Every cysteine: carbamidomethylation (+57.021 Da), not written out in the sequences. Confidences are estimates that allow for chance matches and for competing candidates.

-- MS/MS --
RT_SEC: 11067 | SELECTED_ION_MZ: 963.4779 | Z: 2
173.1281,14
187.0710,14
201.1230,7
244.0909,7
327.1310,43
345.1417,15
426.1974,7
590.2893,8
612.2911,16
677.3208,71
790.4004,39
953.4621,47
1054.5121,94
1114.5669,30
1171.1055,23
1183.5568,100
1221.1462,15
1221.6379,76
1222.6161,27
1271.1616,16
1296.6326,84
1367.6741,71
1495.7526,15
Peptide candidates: {"SLTEQALETYLSSEQAR": "almost certain"}
Elemental formula: C81H132N22O32; Cleavages seen: 10 of 16; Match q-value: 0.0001; Source protein: Probable efflux pump outer membrane protein TtgC (ttgC, Q88N32); Observed mass: 1924.941 Da
Explained peaks:
590.2893  y(5)
677.3208  y(6)
790.4004  y(7)
953.4621  y(8)
1054.5121  y(9)
1183.5568  y(10)
1296.6326  y(11)
1367.6741  y(12)
1495.7526  y(13)
201.1230  b(2)
612.2911  b(6)-H2O
173.1281  a(2)
327.1310  internal-SEQ-H2O
345.1417  internal-SEQ

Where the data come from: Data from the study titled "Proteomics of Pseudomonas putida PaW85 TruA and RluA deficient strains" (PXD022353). Sample source (organism): Pseudomonas putida KT2440. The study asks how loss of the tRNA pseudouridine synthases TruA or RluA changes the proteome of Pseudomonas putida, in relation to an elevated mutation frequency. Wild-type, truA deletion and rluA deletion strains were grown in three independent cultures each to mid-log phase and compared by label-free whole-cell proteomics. The sample: strain: PaW85 (KT2440 isogenic); material: whole cells; genotype: truA deletion; medium: M9 glucose + casamino acids; time: mid-log phase. Proteolysis: trypsin. MS/MS acquired on LTQ Orbitrap XL.